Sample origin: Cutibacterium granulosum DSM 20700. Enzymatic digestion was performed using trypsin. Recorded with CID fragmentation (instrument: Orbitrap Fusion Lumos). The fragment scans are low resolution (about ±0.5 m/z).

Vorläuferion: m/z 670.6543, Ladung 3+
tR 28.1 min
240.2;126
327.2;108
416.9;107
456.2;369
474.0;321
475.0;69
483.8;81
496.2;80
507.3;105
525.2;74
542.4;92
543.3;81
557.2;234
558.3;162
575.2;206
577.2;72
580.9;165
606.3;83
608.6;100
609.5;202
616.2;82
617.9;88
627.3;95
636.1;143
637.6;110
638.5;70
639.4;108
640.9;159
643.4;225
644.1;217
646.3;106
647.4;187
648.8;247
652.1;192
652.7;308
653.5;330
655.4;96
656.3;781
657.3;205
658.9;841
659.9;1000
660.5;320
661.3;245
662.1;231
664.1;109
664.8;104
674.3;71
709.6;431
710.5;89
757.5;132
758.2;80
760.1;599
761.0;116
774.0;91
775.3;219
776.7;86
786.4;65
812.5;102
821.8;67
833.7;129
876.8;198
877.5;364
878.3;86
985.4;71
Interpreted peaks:
659.9 → y13 2+
760.1 → y15 2+
709.6 → y14 2+
775.3 → y6
575.2 → b5-H2O
609.5 → y12 2+ or b13-H2O 2+
876.8 → y17 2+
647.4 → y5
580.9 → y11 2+ or b12-H2O 2+
757.5 → y6-H2O
833.7 → y16 2+
240.2 → b2-H2O
327.2 → b3-H2O
664.8 → prec-H2O 3+
674.3 → b6-H2O
Peptide call: EQSM(ox)TVTGGSALGKDEIDR
Confidence: 99%
Competing matches: nothing close
Elemental formula: C80H136N24O34S | Error: +1.9 ppm | Taxon: Cutibacterium granulosum | Observed mass: 2008.941 Da | Order not shown by the fragments: E1-Q2, T7-G13, D15-R19